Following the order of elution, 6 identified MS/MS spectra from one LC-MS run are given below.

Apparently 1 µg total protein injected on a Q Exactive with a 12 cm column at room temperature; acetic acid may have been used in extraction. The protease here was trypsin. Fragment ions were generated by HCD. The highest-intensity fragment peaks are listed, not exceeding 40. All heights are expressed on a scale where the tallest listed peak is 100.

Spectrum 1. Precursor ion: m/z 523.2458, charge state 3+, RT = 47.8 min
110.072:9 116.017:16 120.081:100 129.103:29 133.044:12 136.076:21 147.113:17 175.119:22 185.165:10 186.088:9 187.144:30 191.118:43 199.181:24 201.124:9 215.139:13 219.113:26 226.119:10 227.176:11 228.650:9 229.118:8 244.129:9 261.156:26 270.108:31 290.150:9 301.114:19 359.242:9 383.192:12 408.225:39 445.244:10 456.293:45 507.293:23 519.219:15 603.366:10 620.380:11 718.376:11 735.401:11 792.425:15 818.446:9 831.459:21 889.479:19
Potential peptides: {"AFANDC[Carbamidomethyl]PGDLVFNK": "high, 99%"}
Theoretical neutral mass: 1566.7137 Da
Error: +1.2 ppm
Bond coverage: 11 of 13
Order not shown by the fragments: A1-F2, N4-D5
Labelled peaks: 120.08 -> Imm-F, 129.10 -> y1-H2O+, 133.04 -> Imm-C(cam), 147.11 -> y1+, 186.09 -> internal-AN, 191.12 -> a2+, 201.12 -> internal-DL-CO, 219.11 -> b2+, 229.12 -> internal-DL, 244.13 -> y2-NH3+, 261.16 -> y2+, 270.11 -> internal-PGD, 290.15 -> b3+, 301.11 -> internal-AND, 383.19 -> internal-PGDL, 408.23 -> y3+, 445.24 -> y8++, 507.29 -> y4+, 519.22 -> b5+, 620.38 -> y5+, 718.38 -> y6-NH3+, 735.40 -> y6+, 792.43 -> y7+, 889.48 -> y8+

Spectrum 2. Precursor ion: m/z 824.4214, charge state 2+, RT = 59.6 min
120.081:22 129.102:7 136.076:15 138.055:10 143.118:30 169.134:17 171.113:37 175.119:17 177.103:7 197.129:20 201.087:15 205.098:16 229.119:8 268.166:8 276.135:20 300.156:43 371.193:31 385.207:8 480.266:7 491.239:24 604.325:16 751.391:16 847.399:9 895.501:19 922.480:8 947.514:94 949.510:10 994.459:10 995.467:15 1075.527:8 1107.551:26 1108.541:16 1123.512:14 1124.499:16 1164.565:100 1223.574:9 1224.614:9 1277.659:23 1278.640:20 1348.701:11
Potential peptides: {"AVEALGC[Carbamidomethyl]PVFLGGMAR": "high, 99%"}
Theoretical neutral mass: 1646.8273 Da
Error: +0.6 ppm
Bond coverage: 10 of 15
Order not shown by the fragments: A1-V2, P8-V9, G12-A15
Labelled peaks: 120.08 -> Imm-F, 143.12 -> a2+, 169.13 -> internal-PV-CO, 171.11 -> b2+, 175.12 -> y1+, 197.13 -> internal-PV, 201.09 -> internal-EA, 229.12 -> internal-VE, 300.16 -> b3+, 371.19 -> b4+, 491.24 -> y5+, 604.33 -> y6+, 751.39 -> y7+, 947.51 -> y9+, 1107.55 -> y10+, 1164.57 -> y11+, 1277.66 -> y12+

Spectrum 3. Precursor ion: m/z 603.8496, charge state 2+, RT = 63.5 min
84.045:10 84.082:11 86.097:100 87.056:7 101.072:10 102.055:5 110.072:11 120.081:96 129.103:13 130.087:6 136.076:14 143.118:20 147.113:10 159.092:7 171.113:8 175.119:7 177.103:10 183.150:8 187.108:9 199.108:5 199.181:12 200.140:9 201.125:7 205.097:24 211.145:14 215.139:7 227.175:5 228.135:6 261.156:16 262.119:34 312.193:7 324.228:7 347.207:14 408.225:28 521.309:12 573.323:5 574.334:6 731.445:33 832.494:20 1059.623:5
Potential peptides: {"FGGITPLIFGGK": "high, 99%"}
Theoretical neutral mass: 1205.6808 Da
Error: +3.1 ppm
Bond coverage: 9 of 11
Order not shown by the fragments: P6-L7
Labelled peaks: 84.08 -> Imm-K-NH3, 86.10 -> Imm-L/I, 120.08 -> Imm-F, 129.10 -> y1-H2O+, 130.09 -> y1-NH3+, 143.12 -> internal-GI-CO, 147.11 -> y1+, 171.11 -> internal-GI, 177.10 -> a2+, 183.15 -> internal-PL-CO, 187.11 -> y2-NH3+, 199.11 -> internal-TP, 199.18 -> internal-LI-CO, 205.10 -> b2+, 211.15 -> internal-PL, 215.14 -> internal-IT, 227.18 -> internal-LI, 228.14 -> internal-GGI, 261.16 -> y3+, 262.12 -> b3+, 312.19 -> internal-ITP, 324.23 -> internal-PLI, 408.23 -> y4+, 521.31 -> y5+, 731.45 -> y7+, 832.49 -> y8+, 1059.62 -> y11+

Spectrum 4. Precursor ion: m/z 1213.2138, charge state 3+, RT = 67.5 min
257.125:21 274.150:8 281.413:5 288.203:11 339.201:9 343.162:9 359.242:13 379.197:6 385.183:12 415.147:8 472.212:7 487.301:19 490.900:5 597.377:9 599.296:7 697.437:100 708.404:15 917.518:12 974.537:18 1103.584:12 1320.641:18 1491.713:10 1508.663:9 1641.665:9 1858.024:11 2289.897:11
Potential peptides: {"GAQQPIISPDDLLSC[Carbamidomethyl]C[Carbamidomethyl]GSSC[Carbamidomethyl]GNGC[Carbamidomethyl]EGGYPIQALR": "fairly high, 90%"}
Theoretical neutral mass: 3636.6065 Da
Error: +3.6 ppm
Bond coverage: 13 of 33
Order not shown by the fragments: G1-Q3, P5-I7, S8-L13, S14-C20, G21-N22, G23-C24, G27-Y28, P29-I30, L33-R34
Labelled peaks: 257.13 -> b3+, 288.20 -> y2+, 339.20 -> internal-QPI, 359.24 -> y3+, 385.18 -> b4+, 415.15 -> internal-SPDD, 487.30 -> y4+, 697.44 -> y6+, 708.40 -> b7+, 917.52 -> y8+, 974.54 -> y9+, 1103.58 -> y10+, 1320.64 -> y12+, 1491.71 -> y14+, 2289.90 -> y21+

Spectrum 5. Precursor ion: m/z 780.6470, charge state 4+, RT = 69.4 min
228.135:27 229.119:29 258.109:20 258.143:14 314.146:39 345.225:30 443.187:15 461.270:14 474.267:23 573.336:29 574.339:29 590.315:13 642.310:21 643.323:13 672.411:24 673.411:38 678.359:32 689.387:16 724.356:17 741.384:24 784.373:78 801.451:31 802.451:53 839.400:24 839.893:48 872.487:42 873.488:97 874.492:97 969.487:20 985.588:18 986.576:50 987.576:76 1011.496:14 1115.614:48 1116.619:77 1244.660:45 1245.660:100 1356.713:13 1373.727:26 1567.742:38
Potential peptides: {"LNADVEVIDLQTIQPWDEDHVVESVQK": "fairly high, 90%"}
Theoretical neutral mass: 3118.5459 Da
Error: +4.2 ppm
Bond coverage: 8 of 26
Order not shown by the fragments: L1-N2, A3-E6, I8-D9, L10-Q14, P15-V21, S24-K27
Labelled peaks: 228.14 -> b2+, 258.14 -> y2-NH3+, 461.27 -> y4+, 590.32 -> y5+, 642.31 -> b6+, 689.39 -> y6+, 724.36 -> b7-NH3+, 741.38 -> b7+, 784.37 -> y13++, 839.40 -> y14-H2O++, 839.89 -> y14-NH3++, 969.49 -> b9+, 1567.74 -> y13+

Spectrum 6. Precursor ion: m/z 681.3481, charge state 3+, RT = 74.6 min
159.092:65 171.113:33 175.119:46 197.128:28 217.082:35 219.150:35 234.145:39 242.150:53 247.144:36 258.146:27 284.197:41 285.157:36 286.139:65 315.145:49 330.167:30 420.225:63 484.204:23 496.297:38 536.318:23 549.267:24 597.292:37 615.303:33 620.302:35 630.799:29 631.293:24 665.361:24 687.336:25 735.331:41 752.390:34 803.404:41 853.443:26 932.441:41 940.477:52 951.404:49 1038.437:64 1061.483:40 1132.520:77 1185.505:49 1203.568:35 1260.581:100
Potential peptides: {"LGIAWGALGAAEEC[Carbamidomethyl]FHLAR": "high, 99%"}
Theoretical neutral mass: 2041.0204 Da
Error: +1.0 ppm
Bond coverage: 11 of 18
Order not shown by the fragments: L1-G2, A4-A7, C14-F15, H16-A18
Labelled peaks: 159.09 -> Imm-W, 171.11 -> b2+, 175.12 -> y1+, 242.15 -> internal-GIA, 284.20 -> b3+, 315.15 -> internal-AWG, 496.30 -> y4+, 630.80 -> y11++, 687.34 -> y12++, 803.40 -> y6+, 932.44 -> y7+, 1061.48 -> y8+, 1132.52 -> y9+, 1203.57 -> y10+, 1260.58 -> y11+